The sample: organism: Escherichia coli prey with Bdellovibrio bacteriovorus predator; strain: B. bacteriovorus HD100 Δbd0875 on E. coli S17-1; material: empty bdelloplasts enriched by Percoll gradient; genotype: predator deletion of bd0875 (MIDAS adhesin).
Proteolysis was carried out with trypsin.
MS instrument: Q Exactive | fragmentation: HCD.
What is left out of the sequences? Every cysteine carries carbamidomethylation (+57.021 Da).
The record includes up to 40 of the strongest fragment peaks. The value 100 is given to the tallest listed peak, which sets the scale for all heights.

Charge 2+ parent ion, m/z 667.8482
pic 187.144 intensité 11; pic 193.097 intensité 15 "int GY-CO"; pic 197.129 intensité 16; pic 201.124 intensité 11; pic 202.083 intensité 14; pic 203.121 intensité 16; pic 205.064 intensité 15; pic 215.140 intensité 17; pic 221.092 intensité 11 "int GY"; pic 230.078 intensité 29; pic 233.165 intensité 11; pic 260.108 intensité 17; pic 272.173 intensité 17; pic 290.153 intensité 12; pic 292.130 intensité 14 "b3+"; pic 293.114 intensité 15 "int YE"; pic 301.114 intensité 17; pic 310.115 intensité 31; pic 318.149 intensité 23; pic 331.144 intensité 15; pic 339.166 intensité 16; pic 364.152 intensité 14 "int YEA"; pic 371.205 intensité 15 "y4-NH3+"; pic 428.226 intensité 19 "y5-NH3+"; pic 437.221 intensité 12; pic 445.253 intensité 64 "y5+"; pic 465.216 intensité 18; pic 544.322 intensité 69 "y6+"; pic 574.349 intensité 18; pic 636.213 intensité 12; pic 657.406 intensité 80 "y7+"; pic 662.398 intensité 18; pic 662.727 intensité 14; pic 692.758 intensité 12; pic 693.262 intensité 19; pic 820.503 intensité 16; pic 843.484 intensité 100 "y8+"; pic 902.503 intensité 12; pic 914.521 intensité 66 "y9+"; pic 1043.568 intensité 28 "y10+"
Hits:
1. AGYEAWLVGGGVR (confidence 0.99)
Elemental formula: C61H91N17O17; Calculated monoisotopic mass: 1333.6779 Da; Cleavages seen: 6 of 12; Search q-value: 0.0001; Precursor neutral mass: 1333.682 Da